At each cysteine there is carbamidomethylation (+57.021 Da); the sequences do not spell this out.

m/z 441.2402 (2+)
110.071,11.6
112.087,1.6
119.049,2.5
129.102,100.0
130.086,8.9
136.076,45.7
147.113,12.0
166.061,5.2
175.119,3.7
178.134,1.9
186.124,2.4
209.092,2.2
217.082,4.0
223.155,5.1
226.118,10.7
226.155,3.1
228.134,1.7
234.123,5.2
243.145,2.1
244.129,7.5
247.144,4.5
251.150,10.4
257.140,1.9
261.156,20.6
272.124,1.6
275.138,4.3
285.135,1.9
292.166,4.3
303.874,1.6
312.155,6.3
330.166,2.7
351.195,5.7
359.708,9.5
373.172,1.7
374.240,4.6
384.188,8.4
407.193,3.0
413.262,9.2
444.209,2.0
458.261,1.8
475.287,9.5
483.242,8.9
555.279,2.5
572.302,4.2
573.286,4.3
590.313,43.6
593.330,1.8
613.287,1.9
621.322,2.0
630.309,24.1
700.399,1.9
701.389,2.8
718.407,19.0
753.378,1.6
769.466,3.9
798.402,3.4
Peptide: YKDTINK - 99%
Mods: none
Formula: C39H64N10O13
Error: +0.5 ppm
Cleavages seen: 6 of 6
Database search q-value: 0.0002
From protein: Rho-associated protein kinase 1 (ROCK1, Q13464)
Position in protein: 59-65
Observed mass: 880.466 Da
Identified fragments: 129.102 [y1-H2O], 130.086 [y1-NH3], 136.076 [Y immonium], 147.113 [y1], 217.082 [internal DT], 228.134 [internal IN], 243.145 [y2-H2O], 244.129 [y2-NH3], 261.156 [y2], 275.138 [b2-NH3], 292.166 [b2], 312.155 [internal DTI-H2O], 330.166 [internal DTI], 351.195 [y6-NH3^2+], 359.708 [y6^2+], 374.240 [y3], 407.193 [b3], 444.209 [internal DTIN], 458.261 [y4-NH3], 475.287 [y4], 572.302 [y5-H2O], 573.286 [y5-NH3], 590.313 [y5], 593.330 [a5], 621.322 [b5], 700.399 [y6-H2O], 718.407 [y6]

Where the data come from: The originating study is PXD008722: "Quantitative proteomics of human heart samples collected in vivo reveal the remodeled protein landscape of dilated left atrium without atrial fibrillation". Taxonomy: Homo sapiens. Recorded for this sample: material: right atrium biopsy; clinical group: mitral valve regurgitation; fraction: 1. Protein digestion was performed with trypsin. Fragmentation: HCD; instrument: Q Exactive.